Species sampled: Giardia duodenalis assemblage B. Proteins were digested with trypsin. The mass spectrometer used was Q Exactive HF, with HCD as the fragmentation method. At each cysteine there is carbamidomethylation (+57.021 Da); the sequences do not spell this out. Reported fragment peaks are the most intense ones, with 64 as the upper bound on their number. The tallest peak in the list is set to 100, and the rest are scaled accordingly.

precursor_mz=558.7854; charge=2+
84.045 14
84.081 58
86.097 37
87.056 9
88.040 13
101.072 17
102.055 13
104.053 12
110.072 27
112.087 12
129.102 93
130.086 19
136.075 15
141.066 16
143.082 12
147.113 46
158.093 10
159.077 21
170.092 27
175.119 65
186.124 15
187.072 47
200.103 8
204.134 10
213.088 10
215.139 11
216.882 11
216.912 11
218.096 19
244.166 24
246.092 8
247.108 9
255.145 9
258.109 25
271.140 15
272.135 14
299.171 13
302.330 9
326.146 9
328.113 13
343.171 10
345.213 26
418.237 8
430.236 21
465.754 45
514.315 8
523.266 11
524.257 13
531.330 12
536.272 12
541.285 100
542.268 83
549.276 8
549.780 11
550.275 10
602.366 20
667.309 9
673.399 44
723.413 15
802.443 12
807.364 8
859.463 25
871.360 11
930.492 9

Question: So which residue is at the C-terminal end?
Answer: The residue is lysine (K).

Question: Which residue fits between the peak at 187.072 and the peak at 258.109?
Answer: A residue mass of 71.037, that of alanine (A), matches the observed gap of 71.037.

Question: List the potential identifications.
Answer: ADAGEAALRDK [0.99]

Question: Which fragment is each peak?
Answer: 147.113 is y1, 418.237 is y3, 531.330 is y4, 602.366 is y5, 673.399 is y6, 802.443 is y7, 859.463 is y8, 430.236 is y8^2, 930.492 is y9, 465.754 is y9^2, 523.266 is y10^2, 187.072 is b2, 258.109 is b3, 129.102 is y1-H2O, 130.086 is y1-NH3, 159.077 is a2, 549.780 is precursor-H2O^2, 550.275 is precursor-NH3^2, 84.045 is immonium E-H2O, 84.081 is immonium K-NH3, 86.097 is immonium L/I, 88.040 is immonium D, 102.055 is immonium E, 112.087 is immonium R-NH3

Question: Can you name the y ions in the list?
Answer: y1, y3, y4, y5, y6, y7, y8, y9 and y10.